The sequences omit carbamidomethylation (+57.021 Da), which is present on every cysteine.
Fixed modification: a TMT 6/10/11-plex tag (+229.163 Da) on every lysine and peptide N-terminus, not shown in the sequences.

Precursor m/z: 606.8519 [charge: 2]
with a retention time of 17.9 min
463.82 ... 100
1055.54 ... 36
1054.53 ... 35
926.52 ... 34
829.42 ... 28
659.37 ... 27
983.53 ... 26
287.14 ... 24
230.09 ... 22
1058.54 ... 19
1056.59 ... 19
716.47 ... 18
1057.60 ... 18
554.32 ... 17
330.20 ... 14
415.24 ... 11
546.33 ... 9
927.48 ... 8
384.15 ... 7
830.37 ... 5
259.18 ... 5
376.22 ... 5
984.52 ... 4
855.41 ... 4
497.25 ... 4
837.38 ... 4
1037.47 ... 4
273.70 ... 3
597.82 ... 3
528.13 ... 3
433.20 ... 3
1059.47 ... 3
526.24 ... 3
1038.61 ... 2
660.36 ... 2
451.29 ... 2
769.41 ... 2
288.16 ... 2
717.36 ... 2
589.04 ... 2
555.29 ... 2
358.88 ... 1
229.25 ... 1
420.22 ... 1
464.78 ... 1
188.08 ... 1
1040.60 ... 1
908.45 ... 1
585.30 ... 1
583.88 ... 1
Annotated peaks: 376.22: y1, 433.20: y2, 546.33: y3, 659.37: y4, 330.20: y4²⁺, 716.47: y5, 829.42: y6, 926.52: y7, 463.82: y7²⁺, 287.14: b1, 384.15: b2, 497.25: b3, 554.32: b4, 837.38: b7, 259.18: a1, 526.24: a4, 415.24: y2-H2O or y6²⁺, 597.82: p-H2O²⁺, 555.29: b4 M+1, 660.36: y4 M+1, 717.36: y5 M+1, 830.37: y6 M+1, 927.48: y7 M+1
Candidate sequences:
#1 GPP[+15.9949]GP[+15.9949]P[+15.9949]GK, high, 90%
Mods: oxidation on P3, oxidation on P5 and oxidation on P6
Theoretical neutral mass: 1211.6916 Da
Matched intensity: 61%
Bond coverage: 7 of 7
Precursor neutral mass: 1211.689 Da

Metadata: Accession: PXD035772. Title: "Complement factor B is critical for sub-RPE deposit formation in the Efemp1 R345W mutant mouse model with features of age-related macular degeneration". Sampled organism(s): Mus musculus. Protease for the digest: trypsin. The instrument in this experiment was Orbitrap Fusion Lumos; ions were fragmented by CID. Low-resolution MS/MS; allow 0.5 m/z on fragment masses.